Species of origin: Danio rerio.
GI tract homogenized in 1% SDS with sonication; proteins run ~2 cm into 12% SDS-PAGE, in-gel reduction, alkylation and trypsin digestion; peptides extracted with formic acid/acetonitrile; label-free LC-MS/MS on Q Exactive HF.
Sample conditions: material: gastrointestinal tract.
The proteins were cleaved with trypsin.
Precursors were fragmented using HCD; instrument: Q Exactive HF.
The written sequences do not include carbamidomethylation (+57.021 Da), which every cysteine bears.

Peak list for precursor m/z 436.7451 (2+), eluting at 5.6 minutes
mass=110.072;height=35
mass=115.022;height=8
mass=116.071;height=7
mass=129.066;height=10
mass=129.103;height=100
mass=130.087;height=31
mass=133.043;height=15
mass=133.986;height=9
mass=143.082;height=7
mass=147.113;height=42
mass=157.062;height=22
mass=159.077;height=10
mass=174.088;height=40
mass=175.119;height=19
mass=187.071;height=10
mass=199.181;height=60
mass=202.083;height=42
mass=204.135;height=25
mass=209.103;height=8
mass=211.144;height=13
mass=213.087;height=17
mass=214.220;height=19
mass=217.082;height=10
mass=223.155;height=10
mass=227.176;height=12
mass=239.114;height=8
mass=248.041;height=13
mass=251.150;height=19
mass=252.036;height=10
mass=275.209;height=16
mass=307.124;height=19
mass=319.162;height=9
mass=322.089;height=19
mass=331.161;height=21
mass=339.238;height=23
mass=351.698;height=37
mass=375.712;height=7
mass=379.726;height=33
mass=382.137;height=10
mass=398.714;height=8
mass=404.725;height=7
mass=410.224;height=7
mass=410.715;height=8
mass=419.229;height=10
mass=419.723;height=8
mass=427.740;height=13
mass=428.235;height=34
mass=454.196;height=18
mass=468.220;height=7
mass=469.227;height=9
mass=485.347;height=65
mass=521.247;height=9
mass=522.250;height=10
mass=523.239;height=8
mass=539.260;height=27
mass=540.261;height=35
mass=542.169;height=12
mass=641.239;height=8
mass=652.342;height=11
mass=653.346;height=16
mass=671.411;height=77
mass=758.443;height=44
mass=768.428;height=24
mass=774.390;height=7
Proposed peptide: NSGEPLKK (prob. 99%)
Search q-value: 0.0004 | Neutral mass: 871.476 Da | Residues whose order the peaks leave open: G3-E4, P5-L6
Assignments:
mass=110.072;height=35 ?
mass=115.022;height=8 ?
mass=116.071;height=7 ?
mass=129.066;height=10 ?
mass=129.103;height=100 y1-H2O
mass=130.087;height=31 y1-NH3
mass=133.043;height=15 ?
mass=133.986;height=9 ?
mass=143.082;height=7 ?
mass=147.113;height=42 y1
mass=157.062;height=22 ?
mass=159.077;height=10 ?
mass=174.088;height=40 a2
mass=175.119;height=19 ?
mass=187.071;height=10 ?
mass=199.181;height=60 ?
mass=202.083;height=42 b2
mass=204.135;height=25 ?
mass=209.103;height=8 ?
mass=211.144;height=13 ?
mass=213.087;height=17 ?
mass=214.220;height=19 ?
mass=217.082;height=10 ?
mass=223.155;height=10 ?
mass=227.176;height=12 ?
mass=239.114;height=8 ?
mass=248.041;height=13 ?
mass=251.150;height=19 ?
mass=252.036;height=10 ?
mass=275.209;height=16 y2
mass=307.124;height=19 ?
mass=319.162;height=9 ?
mass=322.089;height=19 ?
mass=331.161;height=21 ?
mass=339.238;height=23 int. PLK
mass=351.698;height=37 ?
mass=375.712;height=7 ?
mass=379.726;height=33 y7²⁺
mass=382.137;height=10 ?
mass=398.714;height=8 ?
mass=404.725;height=7 ?
mass=410.224;height=7 ?
mass=410.715;height=8 ?
mass=419.229;height=10 ?
mass=419.723;height=8 ?
mass=427.740;height=13 p-H2O²⁺
mass=428.235;height=34 p-NH3²⁺
mass=454.196;height=18 ?
mass=468.220;height=7 ?
mass=469.227;height=9 ?
mass=485.347;height=65 y4
mass=521.247;height=9 ?
mass=522.250;height=10 ?
mass=523.239;height=8 ?
mass=539.260;height=27 ?
mass=540.261;height=35 ?
mass=542.169;height=12 ?
mass=641.239;height=8 ?
mass=652.342;height=11 ?
mass=653.346;height=16 ?
mass=671.411;height=77 y6
mass=758.443;height=44 y7
mass=768.428;height=24 ?
mass=774.390;height=7 ?